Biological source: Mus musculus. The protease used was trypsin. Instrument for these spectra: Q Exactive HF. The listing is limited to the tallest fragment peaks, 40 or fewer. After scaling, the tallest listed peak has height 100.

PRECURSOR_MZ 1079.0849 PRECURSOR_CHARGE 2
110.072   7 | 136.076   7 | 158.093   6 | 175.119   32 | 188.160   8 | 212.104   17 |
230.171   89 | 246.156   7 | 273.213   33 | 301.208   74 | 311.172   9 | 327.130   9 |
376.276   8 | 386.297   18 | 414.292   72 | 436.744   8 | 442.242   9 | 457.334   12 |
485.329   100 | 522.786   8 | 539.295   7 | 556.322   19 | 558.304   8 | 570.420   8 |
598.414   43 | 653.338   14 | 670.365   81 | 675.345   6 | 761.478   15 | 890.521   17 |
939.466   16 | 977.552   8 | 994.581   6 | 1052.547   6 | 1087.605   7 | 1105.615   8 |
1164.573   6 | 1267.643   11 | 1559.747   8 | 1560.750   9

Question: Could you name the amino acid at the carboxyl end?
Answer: Arginine (R).

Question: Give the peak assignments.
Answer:
175.12,y1
246.16,y2
556.32,y5
670.37,y6
939.47,y9
1052.55,y10
1267.64,y12
1559.75,y14
301.21,b1
414.29,b2
485.33,b3
598.41,b4
761.48,b5
890.52,b6
977.55,b7
1105.62,b8
158.09,y1-NH3
442.24,y4-NH3
539.30,y5-NH3
653.34,y6-NH3
1087.61,b8-H2O
273.21,a1
386.30,a2
457.33,a3
570.42,a4
212.10,NP internal
311.17,PNV internal
327.13,PDN internal
136.08,immonium Y
230.17,tag ion
1560.75,y14 isotope

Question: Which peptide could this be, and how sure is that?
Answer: [TMT6plex]-ALAIYESQLGPDNPNVAR
Est. probability: 99%